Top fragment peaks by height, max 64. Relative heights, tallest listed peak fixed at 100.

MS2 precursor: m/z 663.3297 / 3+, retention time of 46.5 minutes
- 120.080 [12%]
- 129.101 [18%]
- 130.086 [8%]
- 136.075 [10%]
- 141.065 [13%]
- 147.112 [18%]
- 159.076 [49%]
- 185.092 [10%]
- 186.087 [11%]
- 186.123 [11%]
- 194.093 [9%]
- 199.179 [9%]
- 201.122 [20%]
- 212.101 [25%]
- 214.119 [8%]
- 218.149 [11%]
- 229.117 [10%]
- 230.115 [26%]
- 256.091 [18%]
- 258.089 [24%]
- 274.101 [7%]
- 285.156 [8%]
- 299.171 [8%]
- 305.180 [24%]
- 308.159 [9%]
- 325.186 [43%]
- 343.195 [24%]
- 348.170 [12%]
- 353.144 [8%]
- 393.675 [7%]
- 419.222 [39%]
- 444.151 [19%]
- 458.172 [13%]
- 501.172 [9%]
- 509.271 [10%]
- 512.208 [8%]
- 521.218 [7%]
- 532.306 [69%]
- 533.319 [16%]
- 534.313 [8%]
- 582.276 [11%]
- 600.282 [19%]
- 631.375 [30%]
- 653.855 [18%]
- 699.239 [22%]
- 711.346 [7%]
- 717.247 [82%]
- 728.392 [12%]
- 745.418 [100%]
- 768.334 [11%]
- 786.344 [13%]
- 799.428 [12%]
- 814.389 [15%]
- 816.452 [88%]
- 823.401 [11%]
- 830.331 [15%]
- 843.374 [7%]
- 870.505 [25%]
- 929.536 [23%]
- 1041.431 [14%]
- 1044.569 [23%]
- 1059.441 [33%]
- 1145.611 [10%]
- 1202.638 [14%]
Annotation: 129.101 [y1-H2O] | 130.086 [y1-NH3] | 141.065 [GT-H2O internal] | 147.112 [y1] | 159.076 [GT internal] | 186.087 [AN internal] | 186.123 [NV-CO internal] | 201.122 [y2-NH3] | 212.101 [b2-H2O] | 214.119 [NV internal] | 218.149 [y2] | 229.117 [DL internal] | 230.115 [b2] | 256.091 [GTD-H2O internal] | 258.089 [PC[+57.0215] internal] | 274.101 [GTD internal] | 285.156 [ANV internal] | 299.171 [LAN internal] | 305.180 [y3] | 325.186 [b3-H2O] | 343.195 [b3] | 419.222 [y4] | 444.151 [PC[+57.0215]E[+57.0215] internal] | 501.172 [PC[+57.0215]E[+57.0215]G internal] | 532.306 [y5] | 582.276 [b5-H2O] | 600.282 [b5] | 631.375 [y6] | 717.247 [PC[+57.0215]E[+57.0215]GTD internal] | 728.392 [y7-NH3] | 745.418 [y7] | 768.334 [b6-H2O] | 786.344 [b6] | 799.428 [y8-NH3] | 814.389 [y15-H2O++] | 816.452 [y8] | 823.401 [y15++] | 843.374 [b7] | 929.536 [y9] | 1041.431 [b9-H2O] | 1044.569 [y10] | 1059.441 [b9] | 1145.611 [y11] | 1202.638 [y12]
Peptide candidates:
#1 QTIPC[+57.0215]E[+57.0215]GTDLANVLNSAK (fairly high)
PTMs: carbamidomethylation on C5 and carbamidomethylation on E6
Explained intensity: 82%
Bond coverage: 15 of 17
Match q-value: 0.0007
Protein match: Guanyl-specific ribonuclease pgl-3 (pgl-3, G5EBV6)
Neutral mass: 1986.967 Da

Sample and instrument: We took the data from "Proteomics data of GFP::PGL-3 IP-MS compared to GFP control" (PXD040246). Sample species: Caenorhabditis elegans. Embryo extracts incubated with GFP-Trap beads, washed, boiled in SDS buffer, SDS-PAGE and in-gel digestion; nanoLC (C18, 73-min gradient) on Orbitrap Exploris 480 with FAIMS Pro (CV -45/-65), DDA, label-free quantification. Recorded for this sample: material: embryos; treatment: heat stress (26 °C); extract: GFP-Trap immunoprecipitation. Protein cleavage by trypsin. The measurements used Orbitrap Exploris 480 as the mass spectrometer and HCD for fragmentation.